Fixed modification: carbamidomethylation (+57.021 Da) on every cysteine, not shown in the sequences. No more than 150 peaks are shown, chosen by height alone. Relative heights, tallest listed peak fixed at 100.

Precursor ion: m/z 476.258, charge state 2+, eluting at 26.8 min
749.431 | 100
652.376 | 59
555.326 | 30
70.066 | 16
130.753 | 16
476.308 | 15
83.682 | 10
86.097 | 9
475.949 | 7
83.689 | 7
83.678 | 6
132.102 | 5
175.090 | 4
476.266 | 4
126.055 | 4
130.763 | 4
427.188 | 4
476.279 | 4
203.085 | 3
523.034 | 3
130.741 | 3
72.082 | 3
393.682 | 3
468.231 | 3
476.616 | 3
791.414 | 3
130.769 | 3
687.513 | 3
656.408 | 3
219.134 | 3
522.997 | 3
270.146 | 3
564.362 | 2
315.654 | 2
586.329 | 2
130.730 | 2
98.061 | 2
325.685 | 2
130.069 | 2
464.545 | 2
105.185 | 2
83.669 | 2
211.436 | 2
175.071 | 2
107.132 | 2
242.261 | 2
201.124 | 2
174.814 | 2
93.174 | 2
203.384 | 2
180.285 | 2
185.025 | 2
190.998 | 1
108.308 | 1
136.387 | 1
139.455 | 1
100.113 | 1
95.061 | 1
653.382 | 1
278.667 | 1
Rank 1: MAPPAHKSI
Certainty: 0.99
PTMs: none
Formula: C42H70N12O11S
Observed mass: 950.501 Da
Order not shown by the fragments: M1-A2, H6-K7
Peaks accounted for: y_1 (132.102); y_2 (219.134); y_5 (555.326); y_6 (652.376); y_7 (749.431); b_2 (203.085); b_5 (468.231); y_2-18 (201.124); a_2 (175.090); immonium P (70.066); immonium L/I (86.097); y_6 isotope (653.382)

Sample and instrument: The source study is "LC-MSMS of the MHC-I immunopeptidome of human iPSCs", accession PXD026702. This one is from Homo sapiens. Conditions of this sample: strain: hiPSC22; material: cells; treatment: interferon gamma; dose: 40 ng/mL; time: 72 hours; extract: MHC class I immunoprecipitation (W6/32). Prep note: protease digestion skipped. Measured on Q Exactive HF.